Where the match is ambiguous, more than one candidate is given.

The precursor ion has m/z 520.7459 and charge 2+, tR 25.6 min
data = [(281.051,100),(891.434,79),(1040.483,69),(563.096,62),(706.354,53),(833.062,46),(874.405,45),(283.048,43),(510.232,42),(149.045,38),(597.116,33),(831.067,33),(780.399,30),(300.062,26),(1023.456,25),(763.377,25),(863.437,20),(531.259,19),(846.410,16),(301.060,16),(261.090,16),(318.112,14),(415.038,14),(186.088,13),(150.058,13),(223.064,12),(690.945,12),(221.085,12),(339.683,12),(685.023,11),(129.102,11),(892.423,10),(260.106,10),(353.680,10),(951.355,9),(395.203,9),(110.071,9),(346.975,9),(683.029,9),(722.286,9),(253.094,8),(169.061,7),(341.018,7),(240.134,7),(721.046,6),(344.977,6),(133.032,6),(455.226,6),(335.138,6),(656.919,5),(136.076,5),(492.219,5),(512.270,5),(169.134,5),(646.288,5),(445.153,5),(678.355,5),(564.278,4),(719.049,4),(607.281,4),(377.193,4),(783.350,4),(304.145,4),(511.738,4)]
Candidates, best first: {"KEHDPVGQM": 0.99}
Elemental formula: C43H69N13O15S
Monoisotopic mass: 1039.4757 Da
Precursor mass error: +1.5 ppm
Backbone bonds with an ion: 7 of 8
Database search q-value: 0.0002
Species: Homo sapiens
Precursor neutral mass: 1039.477 Da
Order taken from the database: K1-E2
Identified fragments:
150.058: y1
335.138: y3
531.259: y5
646.288: y6
783.350: y7
395.203: b3
510.232: b4
607.281: b5
304.145: b5^2
706.354: b6
353.680: b6^2
763.377: b7
891.434: b8
260.106: y2-H2O
261.090: y2-NH3
318.112: y3-NH3
240.134: b2-H2O
377.193: b3-H2O
492.219: b4-H2O
874.405: b8-NH3
678.355: a6
863.437: a8
511.738: p-H2O^2
1040.483: p
110.071: immonium H

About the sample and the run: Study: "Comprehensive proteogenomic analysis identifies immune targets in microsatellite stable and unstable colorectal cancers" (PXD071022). The specimen is from Homo sapiens. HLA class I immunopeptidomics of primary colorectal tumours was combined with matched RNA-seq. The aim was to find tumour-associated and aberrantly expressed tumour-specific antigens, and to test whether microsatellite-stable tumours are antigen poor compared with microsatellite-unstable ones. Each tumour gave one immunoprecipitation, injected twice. The peptides were not produced by a protease digestion step. Mass spectrometer: Orbitrap Ascend.